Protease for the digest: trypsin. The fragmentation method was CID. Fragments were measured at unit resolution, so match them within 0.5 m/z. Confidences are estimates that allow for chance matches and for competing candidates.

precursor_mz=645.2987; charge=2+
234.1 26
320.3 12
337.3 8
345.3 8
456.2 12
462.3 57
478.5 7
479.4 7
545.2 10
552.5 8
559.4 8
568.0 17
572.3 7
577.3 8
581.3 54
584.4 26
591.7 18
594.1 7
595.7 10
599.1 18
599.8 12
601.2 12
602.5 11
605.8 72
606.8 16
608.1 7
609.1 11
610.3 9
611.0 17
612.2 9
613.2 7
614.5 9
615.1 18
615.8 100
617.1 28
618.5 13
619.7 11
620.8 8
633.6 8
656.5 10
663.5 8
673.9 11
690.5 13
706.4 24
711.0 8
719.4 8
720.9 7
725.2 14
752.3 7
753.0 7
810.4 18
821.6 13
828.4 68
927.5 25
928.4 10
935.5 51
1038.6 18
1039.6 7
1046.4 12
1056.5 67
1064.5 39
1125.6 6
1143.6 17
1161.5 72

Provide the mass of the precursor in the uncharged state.
1288.583 Da; that is (m/z − 1.00728) times 2.

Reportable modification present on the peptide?
No.

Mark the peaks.
y2+ +SK 234.1
y4+ +VE 462.3
y5+ +D 577.3
y6+ +E 706.4
y8+ +ND 935.5
y9+ +E 1064.5
y10+ +P 1161.5
y10++ 581.3
b5+ 584.4
b7+ +ED 828.4
b8+ +V 927.5
b9+ +E 1056.5
b10+ +S 1143.6
y3-H2O+ 345.3
b3-H2O+ 337.3
b7-H2O+ 810.4
b9-H2O+ 1038.6
b10-H2O+ 1125.6
b8+ iso1 928.4

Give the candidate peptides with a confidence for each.
KPENDEDVESK (confidence 99%)

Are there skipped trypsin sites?
Count: 0.